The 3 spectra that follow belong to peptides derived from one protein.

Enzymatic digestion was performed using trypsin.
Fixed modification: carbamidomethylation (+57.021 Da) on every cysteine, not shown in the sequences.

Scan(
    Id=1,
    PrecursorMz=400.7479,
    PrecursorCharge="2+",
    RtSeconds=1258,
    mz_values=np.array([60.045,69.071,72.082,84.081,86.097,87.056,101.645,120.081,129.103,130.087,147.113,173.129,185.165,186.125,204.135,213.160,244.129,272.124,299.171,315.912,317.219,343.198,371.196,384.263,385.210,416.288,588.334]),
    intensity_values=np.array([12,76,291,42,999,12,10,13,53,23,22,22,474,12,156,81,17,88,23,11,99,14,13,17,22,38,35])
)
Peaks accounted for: [(72.082, "immonium V"), (84.081, "immonium K-NH3"), (86.097, "immonium L/I"), (129.103, "y1-H2O"), (130.087, "y1-NH3"), (147.113, "y1"), (185.165, "a2"), (186.125, "y2-H2O"), (204.135, "y2"), (213.160, "b2"), (272.124, "internal-VGD"), (317.219, "y3"), (371.196, "internal-VGDV"), (385.210, "b4"), (416.288, "y4"), (588.334, "y6")]
First choice: IVGDVIGK
How sure: very strong, 99%

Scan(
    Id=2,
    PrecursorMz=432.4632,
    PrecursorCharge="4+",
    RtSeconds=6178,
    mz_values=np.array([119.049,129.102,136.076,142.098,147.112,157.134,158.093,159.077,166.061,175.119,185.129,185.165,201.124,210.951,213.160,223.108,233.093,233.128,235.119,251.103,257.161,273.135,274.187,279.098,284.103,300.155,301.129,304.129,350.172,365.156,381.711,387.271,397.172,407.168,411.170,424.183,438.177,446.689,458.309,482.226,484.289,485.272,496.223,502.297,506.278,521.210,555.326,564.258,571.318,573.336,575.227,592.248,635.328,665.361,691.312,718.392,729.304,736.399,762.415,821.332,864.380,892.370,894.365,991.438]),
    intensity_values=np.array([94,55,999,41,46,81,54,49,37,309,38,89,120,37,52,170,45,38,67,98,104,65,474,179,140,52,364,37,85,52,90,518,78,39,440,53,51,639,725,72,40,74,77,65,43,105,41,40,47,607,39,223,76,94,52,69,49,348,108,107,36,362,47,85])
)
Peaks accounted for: [(136.076, "immonium Y"), (157.134, "internal-AL-CO"), (158.093, "y1-NH3"), (175.119, "y1"), (185.129, "internal-AL"), (185.165, "internal-LV-CO"), (213.160, "internal-LV"), (235.119, "internal-HP"), (251.103, "internal-YD-CO"), (257.161, "y2-NH3"), (273.135, "a2"), (274.187, "y2"), (279.098, "internal-YD"), (300.155, "internal-DAL"), (301.129, "b2"), (387.271, "y3"), (407.168, "internal-PHGD"), (411.170, "b7++"), (438.177, "b8-NH3++"), (446.689, "b8++"), (458.309, "y4"), (496.223, "b9++"), (521.210, "internal-PHGDN"), (555.326, "y5-H2O"), (573.336, "y5"), (592.248, "internal-PHGDNA"), (718.392, "y6-H2O"), (736.399, "y6"), (821.332, "b7"), (864.380, "a8"), (892.370, "b8"), (991.438, "b9")]
First choice: YHPHGDNAVYDALVR
How sure: very strong, 99%

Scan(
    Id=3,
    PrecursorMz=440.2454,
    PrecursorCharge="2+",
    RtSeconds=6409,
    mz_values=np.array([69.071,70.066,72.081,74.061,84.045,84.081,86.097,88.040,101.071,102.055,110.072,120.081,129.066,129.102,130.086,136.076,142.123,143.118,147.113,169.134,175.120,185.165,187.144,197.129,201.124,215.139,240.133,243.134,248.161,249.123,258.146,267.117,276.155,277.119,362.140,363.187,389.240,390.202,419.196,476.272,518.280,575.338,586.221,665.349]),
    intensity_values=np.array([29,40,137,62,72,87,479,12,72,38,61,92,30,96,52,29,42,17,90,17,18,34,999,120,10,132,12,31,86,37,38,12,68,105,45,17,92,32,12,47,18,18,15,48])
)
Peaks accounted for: [(74.061, "a1"), (84.045, "immonium E-H2O"), (84.081, "immonium K-NH3"), (86.097, "immonium L/I"), (102.055, "immonium E"), (120.081, "immonium F"), (129.102, "y1-H2O"), (130.086, "y1-NH3"), (147.113, "y1"), (187.144, "a2"), (197.129, "b2-H2O"), (215.139, "b2"), (243.134, "internal-EL"), (249.123, "internal-FE-CO"), (258.146, "y2-H2O"), (276.155, "y2"), (277.119, "internal-FE"), (389.240, "y3"), (390.202, "internal-IFE"), (518.280, "y4"), (665.349, "y5")]
First choice: TIFELEK
How sure: very strong, 98%

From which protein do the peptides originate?
DNA gyrase subunit A (gyrA, P48370, Helicobacter pylori).

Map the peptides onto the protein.
IVGDVIGK (73-80), YHPHGDNAVYDALVR (81-95), TIFELEK (368-374).

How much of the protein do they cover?
4% (30 of 827 residues).